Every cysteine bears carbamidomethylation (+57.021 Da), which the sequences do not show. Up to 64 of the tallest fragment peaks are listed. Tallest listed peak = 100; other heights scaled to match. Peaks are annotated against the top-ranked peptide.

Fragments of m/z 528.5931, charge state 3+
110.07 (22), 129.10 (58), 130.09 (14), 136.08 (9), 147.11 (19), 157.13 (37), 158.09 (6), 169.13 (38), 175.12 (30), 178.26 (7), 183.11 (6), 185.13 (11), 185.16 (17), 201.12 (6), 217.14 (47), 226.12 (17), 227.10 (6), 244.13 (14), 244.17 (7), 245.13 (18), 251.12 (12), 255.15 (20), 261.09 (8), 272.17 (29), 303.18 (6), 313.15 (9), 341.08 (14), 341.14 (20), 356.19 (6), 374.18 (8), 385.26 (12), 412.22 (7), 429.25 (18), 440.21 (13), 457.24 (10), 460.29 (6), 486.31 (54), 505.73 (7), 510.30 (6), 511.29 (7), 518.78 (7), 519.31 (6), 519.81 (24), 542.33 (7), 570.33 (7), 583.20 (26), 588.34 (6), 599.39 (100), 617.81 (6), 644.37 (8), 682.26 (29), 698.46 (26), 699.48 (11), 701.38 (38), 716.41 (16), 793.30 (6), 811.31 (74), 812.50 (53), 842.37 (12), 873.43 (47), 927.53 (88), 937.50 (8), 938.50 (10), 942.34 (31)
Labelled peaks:
- y1+ +K, 147.11
- y7++, 356.19
- y12++, 617.81
- b9++, 505.73
- y1-H2O+, 129.10
- y1-NH3+, 130.09
- a2+, 251.12
- imm H, 110.07
Candidate: MFAHESGIHADGALK
How sure: possible, 60%
Next best: nothing close

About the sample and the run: Sample organism: Moorella thermoacetica ATCC 39073. The sample: strain: ATCC 39073. Protease for the digest: trypsin. Setup: Orbitrap Fusion Lumos, HCD.